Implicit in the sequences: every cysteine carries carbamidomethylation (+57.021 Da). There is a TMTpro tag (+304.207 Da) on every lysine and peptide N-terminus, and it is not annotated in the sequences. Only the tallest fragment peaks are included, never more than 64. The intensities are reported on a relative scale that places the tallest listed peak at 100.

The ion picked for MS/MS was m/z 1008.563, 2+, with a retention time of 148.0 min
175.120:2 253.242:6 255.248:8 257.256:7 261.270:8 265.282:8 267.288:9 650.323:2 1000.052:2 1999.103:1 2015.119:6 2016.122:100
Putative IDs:
  CANPAAGTVILLENLR [60%]
Precursor neutral mass: 2015.111 Da
Assignments:
precursor 2016.122
y1 175.120
b3 650.323
precursor-17(2+) 1000.052

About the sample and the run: Species of origin: Cricetulus griseus. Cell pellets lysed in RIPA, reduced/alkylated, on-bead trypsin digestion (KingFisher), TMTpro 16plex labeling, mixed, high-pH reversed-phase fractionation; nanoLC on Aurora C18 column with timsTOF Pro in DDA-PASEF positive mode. Sample details: run type: fraction series; strain: CHO-K1 GS; material: cells; extract: tryptic peptides, high pH reversed-phase fraction; fraction: fraction 3. enzyme=trypsin. Analysis was carried out on timsTOF Pro.